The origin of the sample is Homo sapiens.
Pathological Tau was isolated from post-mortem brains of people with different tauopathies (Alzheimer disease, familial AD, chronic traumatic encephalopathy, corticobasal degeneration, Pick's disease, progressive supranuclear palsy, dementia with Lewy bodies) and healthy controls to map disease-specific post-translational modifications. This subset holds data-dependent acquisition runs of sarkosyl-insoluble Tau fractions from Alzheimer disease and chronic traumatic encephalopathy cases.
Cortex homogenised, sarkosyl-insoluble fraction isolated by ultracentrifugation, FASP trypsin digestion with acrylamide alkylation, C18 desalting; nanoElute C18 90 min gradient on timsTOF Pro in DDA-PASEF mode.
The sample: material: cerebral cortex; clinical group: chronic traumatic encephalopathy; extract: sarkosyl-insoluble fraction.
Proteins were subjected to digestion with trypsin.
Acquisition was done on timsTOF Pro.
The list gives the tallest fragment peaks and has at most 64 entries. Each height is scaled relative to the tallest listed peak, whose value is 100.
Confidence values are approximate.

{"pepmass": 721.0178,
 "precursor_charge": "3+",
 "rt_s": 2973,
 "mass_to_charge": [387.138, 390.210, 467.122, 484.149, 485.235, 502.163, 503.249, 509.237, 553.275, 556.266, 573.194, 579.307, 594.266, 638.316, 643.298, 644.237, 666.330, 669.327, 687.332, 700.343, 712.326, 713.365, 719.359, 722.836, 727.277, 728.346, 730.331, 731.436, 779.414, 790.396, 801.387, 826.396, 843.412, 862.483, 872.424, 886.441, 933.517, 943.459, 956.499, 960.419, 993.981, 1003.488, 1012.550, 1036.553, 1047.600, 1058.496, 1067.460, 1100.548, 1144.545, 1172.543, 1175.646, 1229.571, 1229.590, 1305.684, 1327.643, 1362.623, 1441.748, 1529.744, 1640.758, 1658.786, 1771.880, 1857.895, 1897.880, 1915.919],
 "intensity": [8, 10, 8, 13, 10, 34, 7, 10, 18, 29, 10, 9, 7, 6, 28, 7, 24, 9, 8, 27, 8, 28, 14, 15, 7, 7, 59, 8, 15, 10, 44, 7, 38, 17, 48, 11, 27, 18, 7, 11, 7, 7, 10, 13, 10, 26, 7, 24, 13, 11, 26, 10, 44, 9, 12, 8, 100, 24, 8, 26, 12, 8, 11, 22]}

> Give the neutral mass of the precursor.
In daltons, 2160.032, from (m/z − 1.00728) × 3.

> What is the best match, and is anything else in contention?
1) SSAGSLESNVEGSIISSPHM[Oxidation]R | 99%

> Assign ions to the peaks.
730.331 → y6
1229.590 → y11
843.412 → y7
556.266 → y4
643.298 → y5
1658.786 → y15
1100.548 → y10
1529.744 → y14
666.330 → y6-CH4SO
1915.919 → y18
779.414 → y7-CH4SO
1036.553 → y10-CH4SO
1771.880 → y16
886.441 → y16^2
1897.880 → y18-H2O
485.235 → b6-H2O
712.326 → y6-H2O
1640.758 → y15-H2O
956.499 → y8
826.396 → y7-NH3
993.981 → y19^2
503.249 → b6

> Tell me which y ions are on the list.
y4, y5, y6, y7, y8, y10, y11, y14, y15, y16, y18 and y19.

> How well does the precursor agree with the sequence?
Computed m/z 721.0112, giving +9.2 ppm error.

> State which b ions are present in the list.
b6.

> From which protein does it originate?
Isoform 3 of IQ motif and SEC7 domain-containing protein 1 (IQSEC1, Q6DN90-3), residues 925 to 945.